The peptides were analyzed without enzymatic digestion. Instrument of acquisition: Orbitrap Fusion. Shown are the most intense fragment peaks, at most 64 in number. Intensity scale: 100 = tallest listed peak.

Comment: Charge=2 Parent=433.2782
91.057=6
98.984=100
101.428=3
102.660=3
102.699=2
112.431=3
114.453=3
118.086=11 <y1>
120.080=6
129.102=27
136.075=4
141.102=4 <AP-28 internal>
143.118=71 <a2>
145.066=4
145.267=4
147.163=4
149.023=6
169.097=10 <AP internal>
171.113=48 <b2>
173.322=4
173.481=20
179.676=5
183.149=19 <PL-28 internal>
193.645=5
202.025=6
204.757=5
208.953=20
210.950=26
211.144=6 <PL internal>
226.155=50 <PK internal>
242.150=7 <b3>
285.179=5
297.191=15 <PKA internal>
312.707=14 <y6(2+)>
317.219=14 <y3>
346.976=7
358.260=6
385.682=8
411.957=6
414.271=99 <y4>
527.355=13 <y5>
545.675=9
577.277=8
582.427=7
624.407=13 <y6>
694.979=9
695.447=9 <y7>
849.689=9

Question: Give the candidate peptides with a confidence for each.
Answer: AVAPLPKAV
Certainty: high

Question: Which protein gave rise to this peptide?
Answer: Kelch-like protein 29 (KLHL29, Q96CT2), residues 712 to 720.

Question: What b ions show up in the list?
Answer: b2 and b3.

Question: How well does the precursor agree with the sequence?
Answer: The expected m/z is 433.2789, making the error -1.7 ppm.

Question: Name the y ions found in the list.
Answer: y1, y3, y4, y5, y6 and y7.